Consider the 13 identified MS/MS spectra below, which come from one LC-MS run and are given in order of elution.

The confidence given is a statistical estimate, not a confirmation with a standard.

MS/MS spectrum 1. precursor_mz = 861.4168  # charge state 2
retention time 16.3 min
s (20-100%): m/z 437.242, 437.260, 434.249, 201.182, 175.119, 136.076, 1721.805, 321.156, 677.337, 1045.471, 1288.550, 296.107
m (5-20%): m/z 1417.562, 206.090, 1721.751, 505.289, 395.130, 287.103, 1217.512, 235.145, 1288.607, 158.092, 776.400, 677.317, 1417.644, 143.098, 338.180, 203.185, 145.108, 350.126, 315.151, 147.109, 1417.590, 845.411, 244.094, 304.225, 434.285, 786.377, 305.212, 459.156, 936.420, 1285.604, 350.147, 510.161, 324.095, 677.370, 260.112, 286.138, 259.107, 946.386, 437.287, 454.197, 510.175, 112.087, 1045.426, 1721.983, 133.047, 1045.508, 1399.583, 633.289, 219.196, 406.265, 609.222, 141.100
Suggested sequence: [+304.2054]-EAGDVC[+57.0215]YADVYR
Confidence: very high
Lower-ranked matches: nothing close
Molecular formula: C67[13C]7H112N19[15N]O25S
Calculated monoisotopic mass: 1720.8033 Da
Error: +9.1 ppm
Cleavages seen: 8 of 11
Order not shown by the fragments: G3-D4, Y7-D9
Ion assignments:
Imm-R-NH3	112.09
Imm-Y	136.08
y1-NH3	158.09
y1	175.12
int(ADV)	286.14
tag ion	305.21
y2-NH3	321.16
y2	338.18
a1	406.27
b1	434.25
y3	437.24
b2	505.29
int(C[+57.0215]YAD)	510.16
b4	677.34
b5	776.40
y6	786.38
b6	936.42
y7	946.39
y8	1045.47
y10	1217.51
y11	1288.55
parent	1721.81

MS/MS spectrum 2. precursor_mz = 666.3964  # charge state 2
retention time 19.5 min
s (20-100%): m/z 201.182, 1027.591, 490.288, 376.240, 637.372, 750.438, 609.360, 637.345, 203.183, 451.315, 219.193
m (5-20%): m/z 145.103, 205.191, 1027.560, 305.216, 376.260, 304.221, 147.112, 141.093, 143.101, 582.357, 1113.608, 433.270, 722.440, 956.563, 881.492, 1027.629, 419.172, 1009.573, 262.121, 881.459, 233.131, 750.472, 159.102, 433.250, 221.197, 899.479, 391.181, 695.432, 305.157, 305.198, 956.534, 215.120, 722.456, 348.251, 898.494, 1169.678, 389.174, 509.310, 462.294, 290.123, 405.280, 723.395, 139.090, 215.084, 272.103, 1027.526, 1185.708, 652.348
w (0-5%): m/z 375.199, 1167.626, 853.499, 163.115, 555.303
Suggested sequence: [+304.2054]-AGGFLMK[+304.2054]
Confidence: very high
Lower-ranked matches: nothing close
Molecular formula: C47[13C]14H102N14[15N]2O14S
Calculated monoisotopic mass: 1330.7893 Da
Error: -8.3 ppm
Cleavages seen: 6 of 6
Protein's organism: Rattus norvegicus
Order not shown by the fragments: none
Ion assignments:
a1	348.25
int(GGFL)	375.20
a2	405.28
b2	433.27
y1	451.32
a3	462.29
b3	490.29
y2	582.36
a4	609.36
b4	637.37
y3	695.43
b5	750.44
b6	881.49
y6	956.56

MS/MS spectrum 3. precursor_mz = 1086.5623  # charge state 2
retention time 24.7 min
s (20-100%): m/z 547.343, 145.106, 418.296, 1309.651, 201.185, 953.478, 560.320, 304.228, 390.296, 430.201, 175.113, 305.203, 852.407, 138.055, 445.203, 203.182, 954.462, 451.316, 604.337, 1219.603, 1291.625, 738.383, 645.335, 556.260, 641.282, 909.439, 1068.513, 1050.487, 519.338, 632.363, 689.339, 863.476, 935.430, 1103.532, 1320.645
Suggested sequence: [+304.2054]-IEGSGDQIDTYELSGGAR
Confidence: high
Lower-ranked matches: nothing close
Molecular formula: C84[13C]7H146N25[15N]O35
Calculated monoisotopic mass: 2171.0649 Da
Error: +20.8 ppm
Cleavages seen: 7 of 17
Protein's organism: Rattus norvegicus
Order not shown by the fragments: G3-D6, Q7-I8, Y11-E12, L13-R18
Ion assignments:
a1	390.30
b1	418.30
y5-NH3	430.20
a2	519.34
b2	547.34
y6	560.32
y8	852.41
y9	953.48
y10-H2O	1050.49
y10	1068.51
b9	1219.60
y12-H2O	1291.63
y12	1309.65
b10	1320.65

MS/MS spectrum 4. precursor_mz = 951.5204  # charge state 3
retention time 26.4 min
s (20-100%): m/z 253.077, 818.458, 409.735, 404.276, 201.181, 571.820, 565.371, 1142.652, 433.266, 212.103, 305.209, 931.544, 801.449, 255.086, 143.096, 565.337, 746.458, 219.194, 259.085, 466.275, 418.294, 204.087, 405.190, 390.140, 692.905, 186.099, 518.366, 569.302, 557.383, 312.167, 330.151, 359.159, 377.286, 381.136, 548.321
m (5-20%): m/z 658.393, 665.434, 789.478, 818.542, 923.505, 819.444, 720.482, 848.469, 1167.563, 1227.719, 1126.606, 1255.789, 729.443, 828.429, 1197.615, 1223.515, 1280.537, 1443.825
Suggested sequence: [+304.2054]-IREDLPNLESSEETEQINK[+304.2054]
Confidence: high
Lower-ranked matches: nothing close
Molecular formula: C107[13C]14H202N32[15N]2O44
Calculated monoisotopic mass: 2851.5025 Da
Error: +12.9 ppm
Cleavages seen: 4 of 18
Protein's organism: Rattus norvegicus
Order not shown by the fragments: R2-D4, P6-N7, L8-K19
Ion assignments:
tag ion	305.21
b4++	409.74
b1	418.29
b5++	466.28
y2-NH3	548.32
b7++	571.82
y4-NH3	789.48
b4	818.46
b5	931.54
b7	1142.65

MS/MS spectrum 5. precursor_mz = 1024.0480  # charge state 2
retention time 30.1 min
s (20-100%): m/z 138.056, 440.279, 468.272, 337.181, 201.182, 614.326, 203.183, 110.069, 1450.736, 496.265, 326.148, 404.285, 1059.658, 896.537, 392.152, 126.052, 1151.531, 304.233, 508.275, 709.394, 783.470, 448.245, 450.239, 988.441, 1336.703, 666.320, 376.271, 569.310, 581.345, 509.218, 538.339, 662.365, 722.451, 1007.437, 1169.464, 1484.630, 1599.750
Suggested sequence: [+304.2054]-YENYNYLGTSHLLR
Confidence: high
Lower-ranked matches: nothing close
Molecular formula: C86[13C]7H139N24[15N]O27
Calculated monoisotopic mass: 2046.0477 Da
Error: +16.5 ppm
Cleavages seen: 5 of 13
Protein's organism: Rattus norvegicus
Order not shown by the fragments: Y4-Y6, L7-S10, H11-R14
Ion assignments:
Imm-H	110.07
int(TSH)	326.15
int(NYN)	392.15
a1	440.28
b1	468.27
y4	538.34
y6-NH3	709.39
y8	896.54
b6	1151.53
y11	1336.70
y12	1450.74

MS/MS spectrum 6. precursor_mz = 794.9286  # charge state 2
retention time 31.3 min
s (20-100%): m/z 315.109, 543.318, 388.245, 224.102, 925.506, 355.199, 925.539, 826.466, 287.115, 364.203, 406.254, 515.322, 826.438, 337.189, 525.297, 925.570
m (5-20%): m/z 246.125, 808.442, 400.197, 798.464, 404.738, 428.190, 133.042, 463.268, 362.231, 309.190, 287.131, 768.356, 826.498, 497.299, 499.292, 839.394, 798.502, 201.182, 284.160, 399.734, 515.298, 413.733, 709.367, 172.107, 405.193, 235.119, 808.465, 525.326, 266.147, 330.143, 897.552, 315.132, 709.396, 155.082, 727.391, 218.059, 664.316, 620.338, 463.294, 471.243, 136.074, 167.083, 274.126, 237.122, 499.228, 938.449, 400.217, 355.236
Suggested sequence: [+304.2054]-TEESLPENLPR
Confidence: high
Lower-ranked matches: nothing close
Molecular formula: C61[13C]7H113N18[15N]O24
Calculated monoisotopic mass: 1587.8411 Da
Error: +1.0 ppm
Cleavages seen: 3 of 10
Protein's organism: Rattus norvegicus
Order not shown by the fragments: S4-E7, N8-R11
Ion assignments:
b1	406.25
y4	499.29
y8	925.51

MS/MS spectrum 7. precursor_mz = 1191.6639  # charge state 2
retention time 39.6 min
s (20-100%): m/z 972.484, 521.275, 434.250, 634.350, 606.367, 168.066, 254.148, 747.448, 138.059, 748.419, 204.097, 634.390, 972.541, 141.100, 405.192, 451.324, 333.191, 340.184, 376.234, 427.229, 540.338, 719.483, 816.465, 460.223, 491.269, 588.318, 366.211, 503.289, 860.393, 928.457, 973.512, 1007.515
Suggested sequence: [+304.2054]-ESLLSPPAVPDPGVMTPGSAR
Confidence: high
Lower-ranked matches: nothing close
Molecular formula: C97[13C]7H172N27[15N]O33S
Calculated monoisotopic mass: 2381.2568 Da
Error: +23.7 ppm
Cleavages seen: 5 of 20
Order not shown by the fragments: S5-D11, P12-G18, S19-R21
Ion assignments:
int(PGV)	254.15
y3	333.19
b1	434.25
b2	521.28
a3	606.37
b4	747.45
b5-H2O	816.47
y10	972.48

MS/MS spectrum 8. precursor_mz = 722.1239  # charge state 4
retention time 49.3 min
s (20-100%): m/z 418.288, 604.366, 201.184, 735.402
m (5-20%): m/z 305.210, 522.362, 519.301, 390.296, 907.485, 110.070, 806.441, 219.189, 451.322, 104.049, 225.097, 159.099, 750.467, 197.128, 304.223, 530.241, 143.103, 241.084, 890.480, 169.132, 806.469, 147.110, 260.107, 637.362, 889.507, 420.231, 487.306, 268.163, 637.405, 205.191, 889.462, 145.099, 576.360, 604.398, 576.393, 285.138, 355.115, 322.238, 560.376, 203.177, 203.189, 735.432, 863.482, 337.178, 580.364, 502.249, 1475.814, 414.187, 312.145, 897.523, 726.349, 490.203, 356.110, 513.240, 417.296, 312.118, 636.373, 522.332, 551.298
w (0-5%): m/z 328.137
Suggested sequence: [+304.2054]-LWMATMQEDPVASSHFIDAK[+304.2054]
Confidence: high
Lower-ranked matches: nothing close
Molecular formula: C115[13C]14H201N31[15N]2O37S2
Calculated monoisotopic mass: 2884.4713 Da
Error: -1.7 ppm
Cleavages seen: 11 of 19
Protein's organism: Rattus norvegicus
Order not shown by the fragments: M6-D9, P10-H15
Ion assignments:
Imm-M	104.05
Imm-H	110.07
int(PVA)	268.16
tag ion	305.21
a1	390.30
b1	418.29
y1	451.32
int(WMAT)	490.20
int(HFID)	513.24
y2	522.36
b2	604.37
y3	637.36
b3	735.40
y4	750.47
b4	806.44
b5-H2O	889.51
y5	897.52
b5	907.49
y11	1475.81

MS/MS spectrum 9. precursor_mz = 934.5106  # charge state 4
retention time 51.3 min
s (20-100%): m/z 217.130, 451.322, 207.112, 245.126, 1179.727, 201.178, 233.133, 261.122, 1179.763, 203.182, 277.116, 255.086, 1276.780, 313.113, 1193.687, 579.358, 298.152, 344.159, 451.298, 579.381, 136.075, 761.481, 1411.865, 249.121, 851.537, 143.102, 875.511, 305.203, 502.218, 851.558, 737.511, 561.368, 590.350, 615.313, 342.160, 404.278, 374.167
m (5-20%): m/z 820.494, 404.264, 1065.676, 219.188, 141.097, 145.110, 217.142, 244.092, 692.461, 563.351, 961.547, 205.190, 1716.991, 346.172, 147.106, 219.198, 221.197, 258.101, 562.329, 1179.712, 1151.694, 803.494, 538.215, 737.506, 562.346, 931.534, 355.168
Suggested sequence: [+304.2054]-K[+304.2054]NTLNPYYNESFSFEVPFEQIQK[+304.2054]
Confidence: high
Lower-ranked matches: nothing close
Molecular formula: C152[13C]21H260N39[15N]3O49
Calculated monoisotopic mass: 3733.9760 Da
Error: +10.0 ppm
Cleavages seen: 9 of 22
Protein's organism: Rattus norvegicus
Order not shown by the fragments: T3-L4, Y7-V16, P17-Q20
Ion assignments:
Imm-Y	136.08
y1	451.32
y2-H2O	561.37
y2-NH3	562.35
y2	579.38
int(PFEQI)	615.31
y3	692.46
b1	737.51
y4-NH3	803.49
b2	851.56
y5-H2O	931.53
b4	1065.68
b5	1179.73
y7	1193.69
b6	1276.78

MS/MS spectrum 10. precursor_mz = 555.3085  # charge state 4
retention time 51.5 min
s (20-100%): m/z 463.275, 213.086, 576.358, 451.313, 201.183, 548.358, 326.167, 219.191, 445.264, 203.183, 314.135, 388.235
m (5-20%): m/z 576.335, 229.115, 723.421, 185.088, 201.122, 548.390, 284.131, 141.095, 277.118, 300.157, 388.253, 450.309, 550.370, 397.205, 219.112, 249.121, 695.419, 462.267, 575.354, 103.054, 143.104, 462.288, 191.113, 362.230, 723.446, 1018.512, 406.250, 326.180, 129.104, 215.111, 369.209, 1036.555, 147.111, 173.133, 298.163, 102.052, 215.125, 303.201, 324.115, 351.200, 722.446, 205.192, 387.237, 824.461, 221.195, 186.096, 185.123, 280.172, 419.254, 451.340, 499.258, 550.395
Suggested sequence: [+304.2054]-TGLFTPDLAFEATVK[+304.2054]
Confidence: high
Lower-ranked matches: nothing close
Molecular formula: C89[13C]14H164N22[15N]2O29
Calculated monoisotopic mass: 2217.2506 Da
Error: -20.6 ppm
Cleavages seen: 8 of 14
Order not shown by the fragments: P6-D7, L8-T13
Ion assignments:
int(PDL)	326.17
int(PDLA)	397.21
b1	406.25
b2-H2O	445.26
y1	451.31
b2	463.28
a3	548.36
y2	550.40
b3	576.36
b4	723.45
b5	824.46
b7	1036.56

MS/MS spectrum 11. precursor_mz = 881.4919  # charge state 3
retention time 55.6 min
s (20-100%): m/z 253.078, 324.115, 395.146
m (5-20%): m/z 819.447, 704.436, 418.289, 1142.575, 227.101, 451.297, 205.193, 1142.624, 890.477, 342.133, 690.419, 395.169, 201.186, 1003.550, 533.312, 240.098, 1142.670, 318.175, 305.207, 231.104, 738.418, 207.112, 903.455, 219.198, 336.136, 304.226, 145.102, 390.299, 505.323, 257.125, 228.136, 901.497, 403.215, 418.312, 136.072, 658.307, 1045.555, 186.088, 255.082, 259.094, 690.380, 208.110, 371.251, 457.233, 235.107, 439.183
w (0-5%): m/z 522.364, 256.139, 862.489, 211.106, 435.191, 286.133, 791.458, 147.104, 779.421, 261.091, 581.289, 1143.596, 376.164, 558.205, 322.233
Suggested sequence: [+304.2054]-ISGQEAIQQLQPPEDGLFLVR
Confidence: high
Lower-ranked matches: nothing close
Molecular formula: C111[13C]7H192N31[15N]O36
Calculated monoisotopic mass: 2641.4382 Da
Error: +5.9 ppm
Cleavages seen: 8 of 20
Protein's organism: Rattus norvegicus
Order not shown by the fragments: G3-E5, Q8-Q11, P13-D15, G16-R21
Ion assignments:
tag ion	305.21
a1	390.30
b1	418.29
b2	505.32
y6	704.44
b5	819.45
a6	862.49
b6	890.48
b7	1003.55
y9	1045.56
y10	1142.62

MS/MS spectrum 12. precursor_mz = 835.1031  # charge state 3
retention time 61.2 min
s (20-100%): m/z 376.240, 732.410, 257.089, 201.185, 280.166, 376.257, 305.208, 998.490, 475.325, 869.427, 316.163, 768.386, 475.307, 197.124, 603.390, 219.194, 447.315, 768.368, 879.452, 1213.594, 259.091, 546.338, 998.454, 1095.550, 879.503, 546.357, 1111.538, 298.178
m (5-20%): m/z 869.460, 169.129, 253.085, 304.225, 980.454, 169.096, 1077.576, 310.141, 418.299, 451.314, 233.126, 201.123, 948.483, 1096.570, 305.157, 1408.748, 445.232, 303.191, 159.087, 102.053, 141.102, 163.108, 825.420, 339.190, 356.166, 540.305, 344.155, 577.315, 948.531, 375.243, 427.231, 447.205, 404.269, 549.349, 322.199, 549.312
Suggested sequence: [+304.2054]-AVAGEFSEPVTLETPAFMFR
Confidence: high
Lower-ranked matches: nothing close
Molecular formula: C108[13C]7H175N26[15N]O33S
Calculated monoisotopic mass: 2502.2772 Da
Error: +4.1 ppm
Cleavages seen: 10 of 19
Protein's organism: Rattus norvegicus
Order not shown by the fragments: S7-E8, P9-L12, P15-R20
Ion assignments:
int(PVT-H2O)	280.17
int(PVT)	298.18
y2-NH3	305.16
b1	376.26
int(TLET)	445.23
a2	447.32
b2	475.33
int(PVTLE)	540.31
b3	546.36
b4	603.39
b5	732.41
y6	768.39
y7	869.43
b6	879.50
b7-H2O	948.53
y8-H2O	980.45
y8	998.49
b8-H2O	1077.58
b8	1095.55
y12	1408.75

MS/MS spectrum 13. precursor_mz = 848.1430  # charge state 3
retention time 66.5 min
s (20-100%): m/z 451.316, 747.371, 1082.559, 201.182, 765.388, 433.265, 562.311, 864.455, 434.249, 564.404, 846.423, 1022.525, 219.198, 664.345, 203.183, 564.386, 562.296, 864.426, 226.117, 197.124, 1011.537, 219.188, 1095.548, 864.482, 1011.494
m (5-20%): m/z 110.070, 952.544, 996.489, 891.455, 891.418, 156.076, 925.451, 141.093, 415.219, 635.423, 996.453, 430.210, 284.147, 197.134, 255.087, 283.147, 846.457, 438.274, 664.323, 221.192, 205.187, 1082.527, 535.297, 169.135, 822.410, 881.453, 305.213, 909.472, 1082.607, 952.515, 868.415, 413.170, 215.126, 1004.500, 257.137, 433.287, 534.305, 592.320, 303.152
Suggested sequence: [+304.2054]-ETETVFAPVIQAGMEALK[+304.2054]
Confidence: very high
Lower-ranked matches: nothing close
Molecular formula: C100[13C]14H188N26[15N]2O34S
Calculated monoisotopic mass: 2541.3974 Da
Error: +3.8 ppm
Cleavages seen: 11 of 17
Protein's organism: Rattus norvegicus
Order not shown by the fragments: P8-A12, G13-E15
Ion assignments:
tag ion	305.21
b1	434.25
y1	451.32
b2	535.30
y2	564.40
y3	635.42
b3	664.35
b4-H2O	747.37
b4	765.39
b5-H2O	846.46
b5	864.46
y6	952.54
b6	1011.54
b7	1082.56

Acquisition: Organism(s): Rattus norvegicus. Conditions of this sample: strain: Sprague-Dawley; material: whole brain tissue; time: 24 h after surgery; mixed groups: cecal ligation and puncture sepsis and sham surgery. The enzyme used for digestion was trypsin. The instrument was TripleTOF 5600.